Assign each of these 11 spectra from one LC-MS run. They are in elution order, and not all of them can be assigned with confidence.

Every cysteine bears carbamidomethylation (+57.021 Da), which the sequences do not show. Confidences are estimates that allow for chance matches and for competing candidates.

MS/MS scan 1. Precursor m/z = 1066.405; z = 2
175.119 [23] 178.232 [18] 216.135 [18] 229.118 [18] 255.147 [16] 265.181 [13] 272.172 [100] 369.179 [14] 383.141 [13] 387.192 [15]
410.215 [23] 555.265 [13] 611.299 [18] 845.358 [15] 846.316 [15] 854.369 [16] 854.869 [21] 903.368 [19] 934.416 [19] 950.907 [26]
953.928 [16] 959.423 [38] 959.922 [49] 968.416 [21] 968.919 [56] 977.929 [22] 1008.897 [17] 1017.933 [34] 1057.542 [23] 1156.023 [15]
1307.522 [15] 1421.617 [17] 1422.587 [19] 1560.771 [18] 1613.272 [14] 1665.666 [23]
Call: IDAS(ph)KNEEDEGHSNSS(ph)PR
Conf.: 25%
Next best: IDASKNEEDEGHS(ph)NSS(ph)PR, 25%; IDASKNEEDEGHSNS(ph)S(ph)PR, 10%
The peaks do not settle the modification site.
Peaks accounted for under the best match: y2 at 272.172, y14 at 1665.666, y1 at 175.119, y16-H3PO4^2 at 903.368, b2 at 229.118, y2-NH3 at 255.147, y7-H2O at 846.316, b4-H3PO4 at 369.179

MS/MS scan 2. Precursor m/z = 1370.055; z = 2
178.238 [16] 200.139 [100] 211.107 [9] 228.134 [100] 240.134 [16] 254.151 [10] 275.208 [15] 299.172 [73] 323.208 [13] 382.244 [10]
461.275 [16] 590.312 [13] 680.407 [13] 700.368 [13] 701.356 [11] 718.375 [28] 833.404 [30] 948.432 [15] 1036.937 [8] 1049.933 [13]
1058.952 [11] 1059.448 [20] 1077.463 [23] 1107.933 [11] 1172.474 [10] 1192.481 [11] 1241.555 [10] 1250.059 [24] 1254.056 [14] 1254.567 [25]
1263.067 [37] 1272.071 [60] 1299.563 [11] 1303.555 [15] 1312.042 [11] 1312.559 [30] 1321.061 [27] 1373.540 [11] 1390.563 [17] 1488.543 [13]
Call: NLAKPGVTS(ph)TSDS(ph)EDEDDQEGEKK
Conf.: 35%
Next best: NLAKPGVT(ph)STSDS(ph)EDEDDQEGEKK, 20%; NLAKPGVTSTS(ph)DS(ph)EDEDDQEGEKK, 15%; NLAKPGVTST(ph)SDS(ph)EDEDDQEGEKK, 15%
The peaks do not settle the modification site.
Peaks accounted for under the best match: b2 at 228.134, a2 at 200.139, b3 at 299.172, y7 at 833.404, y6 at 718.375, prec-H3PO4^2 at 1321.061, y9 at 1077.463, y9-H2O at 1059.448, y12-H3PO4 at 1390.563, y4 at 461.275, y8 at 948.432, y2 at 275.208, y6-H2O at 700.368, y12 at 1488.543, y5 at 590.312, b7 at 680.407, y6-NH3 at 701.356, y20-H3PO4^2 at 1107.933, y10 at 1192.481, int(PGV) at 254.151, int(KPGV) at 382.244, b2-NH3 at 211.107

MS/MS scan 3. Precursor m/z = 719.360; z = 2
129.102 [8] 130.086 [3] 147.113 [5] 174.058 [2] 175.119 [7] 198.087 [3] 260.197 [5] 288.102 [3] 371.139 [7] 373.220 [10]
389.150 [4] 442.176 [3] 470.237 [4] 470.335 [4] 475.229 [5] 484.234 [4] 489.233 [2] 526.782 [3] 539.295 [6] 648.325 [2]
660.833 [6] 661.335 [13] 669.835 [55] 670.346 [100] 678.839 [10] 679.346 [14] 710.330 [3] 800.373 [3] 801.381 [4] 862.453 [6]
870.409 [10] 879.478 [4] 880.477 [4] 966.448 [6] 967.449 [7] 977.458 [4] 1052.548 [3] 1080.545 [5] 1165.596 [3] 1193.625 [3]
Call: none found

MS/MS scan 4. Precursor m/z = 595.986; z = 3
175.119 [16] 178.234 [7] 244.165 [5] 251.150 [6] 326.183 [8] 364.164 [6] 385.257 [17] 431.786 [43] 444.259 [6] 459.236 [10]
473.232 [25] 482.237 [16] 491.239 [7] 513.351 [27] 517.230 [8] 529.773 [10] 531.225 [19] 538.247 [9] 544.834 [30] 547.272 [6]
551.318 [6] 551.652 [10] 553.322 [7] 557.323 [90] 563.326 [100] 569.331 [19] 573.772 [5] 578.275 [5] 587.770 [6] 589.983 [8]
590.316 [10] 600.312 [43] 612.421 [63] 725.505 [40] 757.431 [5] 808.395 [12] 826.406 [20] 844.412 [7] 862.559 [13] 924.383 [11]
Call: RTSVSS(ph)PEHLVKPLR
Conf.: 65%
Next best: RTSVS(ph)SPEHLVKPLR, 30%
The peaks do not settle the modification site.
Peaks accounted for under the best match: prec-H3PO4^3 at 563.326, y5 at 612.421, y7^2 at 431.786, b6-H3PO4 at 600.312, y6 at 725.505, y9^2 at 544.834, y4 at 513.351, b8-H3PO4 at 826.406, b9^2 at 531.225, y3 at 385.257, y1 at 175.119, b9-H3PO4^2 at 482.237, y7 at 862.559, b8 at 924.383, prec-H2O^3 iso1 at 590.316, prec-H2O^3 at 589.983, int(HL) at 251.150, b4 at 444.259, int(PEH) at 364.164, b10^2 at 587.770, b14-H3PO4^2 at 757.431

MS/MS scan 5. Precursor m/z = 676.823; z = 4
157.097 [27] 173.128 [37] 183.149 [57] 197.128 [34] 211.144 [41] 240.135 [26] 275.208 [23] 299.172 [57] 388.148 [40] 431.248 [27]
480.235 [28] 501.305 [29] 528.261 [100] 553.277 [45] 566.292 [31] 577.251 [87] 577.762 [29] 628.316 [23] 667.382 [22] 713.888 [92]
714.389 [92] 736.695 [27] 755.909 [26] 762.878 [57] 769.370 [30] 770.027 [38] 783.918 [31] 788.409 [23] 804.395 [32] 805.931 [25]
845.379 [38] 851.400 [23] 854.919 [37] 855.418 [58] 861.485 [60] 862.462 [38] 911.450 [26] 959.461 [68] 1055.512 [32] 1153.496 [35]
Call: AAVGVTGNDITT(ph)PPNKEPPPS(ph)PEKK
Conf.: 90%
Peaks accounted for: y13-H3PO4^2 iso1 at 714.389, y13-H3PO4^2 at 713.888, y8 at 959.461, y8-H3PO4 at 861.485, y15-H3PO4^2 iso1 at 855.418, b4 at 299.172, y13^2 at 762.878, int(TGND) at 388.148, y7-NH3 at 845.379, y15-H3PO4^2 at 854.919, y14-H3PO4^2 at 804.395, int(PPNKE) at 566.292, y4 at 501.305, y8^2 at 480.235, y8-H3PO4^2 at 431.248, y2 at 275.208, y6-H3PO4 at 667.382

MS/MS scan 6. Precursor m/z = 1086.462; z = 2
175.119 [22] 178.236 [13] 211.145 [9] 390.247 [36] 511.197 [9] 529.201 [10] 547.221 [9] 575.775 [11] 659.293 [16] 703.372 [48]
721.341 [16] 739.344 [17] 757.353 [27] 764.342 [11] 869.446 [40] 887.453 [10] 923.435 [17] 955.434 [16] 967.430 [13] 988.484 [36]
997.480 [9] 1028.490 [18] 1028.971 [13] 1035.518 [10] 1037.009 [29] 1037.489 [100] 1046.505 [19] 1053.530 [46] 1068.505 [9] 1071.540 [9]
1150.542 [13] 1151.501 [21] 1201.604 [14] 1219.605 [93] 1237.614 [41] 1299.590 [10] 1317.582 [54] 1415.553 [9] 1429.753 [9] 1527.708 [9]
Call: MGPSSSPIPS(ph)PSPS(ph)PTDSKR
Conf.: 90%
Peaks accounted for: prec-H3PO4^2 at 1037.489, y12-H3PO4 at 1317.582, y6 at 703.372, y10-H3PO4 at 1053.530, y8-H3PO4 at 869.446, y3 at 390.247, b8 at 757.353, y1 at 175.119, y10 at 1151.501, b8-H2O at 739.344, b10-H3PO4 at 923.435, y12-H3PO4^2 at 659.293, y8 at 967.430, b6-H2O at 529.201, y12 at 1415.553, y14-H3PO4 at 1527.708, int(PI) at 211.145, b6 at 547.221

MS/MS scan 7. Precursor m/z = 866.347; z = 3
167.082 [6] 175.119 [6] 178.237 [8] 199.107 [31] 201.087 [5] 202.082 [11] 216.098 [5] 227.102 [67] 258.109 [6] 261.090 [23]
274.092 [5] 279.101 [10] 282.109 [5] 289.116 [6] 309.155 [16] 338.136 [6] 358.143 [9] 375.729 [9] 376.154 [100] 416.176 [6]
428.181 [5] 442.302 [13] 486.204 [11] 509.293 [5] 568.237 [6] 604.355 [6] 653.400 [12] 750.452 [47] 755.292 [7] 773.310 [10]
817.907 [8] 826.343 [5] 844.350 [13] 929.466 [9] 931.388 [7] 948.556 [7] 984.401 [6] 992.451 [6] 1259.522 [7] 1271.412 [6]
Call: SNSQCDS(ph)HDEEIS(ph)PTPPNPVVK
Conf.: 65%
Next best: SNS(ph)QCDSHDEEIS(ph)PTPPNPVVK, 20%
The peaks do not settle the modification site.
Peaks accounted for under the best match: y7 at 750.452, int(PPN) at 309.155, y4 at 442.302, y6 at 653.400, b2 at 202.082, y7^2 at 375.729, y9 at 948.556, b11-H3PO4 at 1271.412, b3 at 289.116, y10-H3PO4^2 at 509.293

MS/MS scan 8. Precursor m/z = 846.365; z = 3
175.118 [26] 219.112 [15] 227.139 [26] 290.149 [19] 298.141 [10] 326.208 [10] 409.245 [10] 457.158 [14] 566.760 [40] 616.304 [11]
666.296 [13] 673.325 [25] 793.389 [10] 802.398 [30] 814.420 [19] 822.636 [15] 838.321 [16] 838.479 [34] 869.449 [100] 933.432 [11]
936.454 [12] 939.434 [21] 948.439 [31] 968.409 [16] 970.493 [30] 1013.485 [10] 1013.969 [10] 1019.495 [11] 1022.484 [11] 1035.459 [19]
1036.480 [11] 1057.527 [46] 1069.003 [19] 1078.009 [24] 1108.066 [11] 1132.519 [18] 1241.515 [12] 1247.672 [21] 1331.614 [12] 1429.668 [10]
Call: (ac)-SEDTVPEAAS(ph)PPPSQGQHYFDR
Conf.: 55%
Peaks accounted for: y1 at 175.118, y2 at 290.149, y3^2 at 219.112, b4-H2O at 457.158, y11 at 1331.614, y17-H3PO4^2 at 933.432

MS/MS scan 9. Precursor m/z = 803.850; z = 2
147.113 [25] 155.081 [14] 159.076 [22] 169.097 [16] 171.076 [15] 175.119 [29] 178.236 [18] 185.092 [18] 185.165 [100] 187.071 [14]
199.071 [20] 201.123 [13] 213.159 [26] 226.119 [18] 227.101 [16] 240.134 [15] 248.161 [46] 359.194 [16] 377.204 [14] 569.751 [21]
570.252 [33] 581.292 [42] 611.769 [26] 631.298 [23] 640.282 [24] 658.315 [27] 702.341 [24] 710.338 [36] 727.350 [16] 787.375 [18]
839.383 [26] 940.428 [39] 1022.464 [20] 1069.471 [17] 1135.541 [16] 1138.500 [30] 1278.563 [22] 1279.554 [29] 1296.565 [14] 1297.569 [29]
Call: VLGTS(ph)ETEEGFETK
Conf.: 90%
Next best: VLGT(ph)SETEEGFETK, 5%
The peaks do not settle the modification site.
Peaks accounted for under the best match: a2 at 185.165, y2 at 248.161, y5 at 581.292, y8 at 940.428, y6 at 710.338, y10-H3PO4 at 1138.500, b2 at 213.159, y7 at 839.383, y1 at 147.113, int(GT) at 159.076, y10-H3PO4^2 at 569.751, y9 at 1069.471, y3-H2O at 359.194, y3 at 377.204, int(EG) at 187.071, y12-H3PO4 at 1296.565

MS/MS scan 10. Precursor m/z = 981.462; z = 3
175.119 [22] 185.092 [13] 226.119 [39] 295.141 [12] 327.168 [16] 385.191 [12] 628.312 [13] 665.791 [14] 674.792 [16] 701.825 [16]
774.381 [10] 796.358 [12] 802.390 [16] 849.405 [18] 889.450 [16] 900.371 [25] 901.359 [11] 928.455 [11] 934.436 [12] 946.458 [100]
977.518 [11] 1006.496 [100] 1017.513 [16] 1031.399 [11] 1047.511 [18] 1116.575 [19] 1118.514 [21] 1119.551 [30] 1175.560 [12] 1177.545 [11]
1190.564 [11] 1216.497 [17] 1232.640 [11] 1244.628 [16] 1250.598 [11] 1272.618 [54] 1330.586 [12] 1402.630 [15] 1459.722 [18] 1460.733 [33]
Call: APGS(ph)PVSSLSADQASSSTLLPLNSGEFSR
Conf.: 50%
Next best: APGSPVS(ph)SLSADQASSSTLLPLNSGEFSR, 15%; APGSPVSS(ph)LSADQASSSTLLPLNSGEFSR, 10%; APGSPVSSLS(ph)ADQASSSTLLPLNSGEFSR, 10%
The peaks do not settle the modification site.
Peaks accounted for under the best match: y18-NH3^2 at 946.458, y9 at 1006.496, b3 at 226.119, y1 at 175.119, y7 at 796.358, b4-H3PO4 at 295.141, b14-H3PO4 at 1250.598

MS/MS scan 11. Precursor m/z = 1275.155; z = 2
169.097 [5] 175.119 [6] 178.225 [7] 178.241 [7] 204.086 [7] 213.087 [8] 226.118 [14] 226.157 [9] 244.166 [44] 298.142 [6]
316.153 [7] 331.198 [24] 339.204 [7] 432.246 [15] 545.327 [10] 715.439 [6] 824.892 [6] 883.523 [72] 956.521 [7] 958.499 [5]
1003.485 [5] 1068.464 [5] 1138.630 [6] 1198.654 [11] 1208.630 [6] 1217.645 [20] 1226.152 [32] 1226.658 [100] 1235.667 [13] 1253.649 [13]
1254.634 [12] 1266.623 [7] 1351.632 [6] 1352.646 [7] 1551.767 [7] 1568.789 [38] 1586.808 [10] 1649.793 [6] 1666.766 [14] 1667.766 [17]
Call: AVSEVSINRS(ph)LDSLDPAGLLTSPK
Conf.: 65%
Next best: AVS(ph)EVSINRSLDSLDPAGLLTSPK, 15%; AVSEVS(ph)INRSLDSLDPAGLLTSPK, 5%
The peaks do not settle the modification site.
Peaks accounted for under the best match: y9 at 883.523, y2 at 244.166, b15-H3PO4 at 1568.789, prec-H3PO4^2 at 1226.152, y3 at 331.198, b15 iso1 at 1667.766, y4 at 432.246, int(PAG) at 226.118, b15 at 1666.766, b12-H3PO4 at 1253.649, y12 at 1198.654, y5 at 545.327, y2-H2O at 226.157, int(DP) at 213.087, b12 iso1 at 1352.646, prec-NH3^2 at 1266.623, b9 at 956.521, int(PAGL) at 339.204, int(VSE) at 316.153, b14 at 1551.767, b12 at 1351.632, b11-H3PO4 at 1138.630, int(VSE-H2O) at 298.142, b15-H2O^2 at 824.892, y7 at 715.439, int(PA) at 169.097

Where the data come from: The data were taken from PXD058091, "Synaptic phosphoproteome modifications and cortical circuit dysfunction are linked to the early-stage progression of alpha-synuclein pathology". The sample material stems from Mus musculus. The proteins underwent trypsin digestion. Recorded with HCD fragmentation (instrument: Orbitrap Fusion Lumos).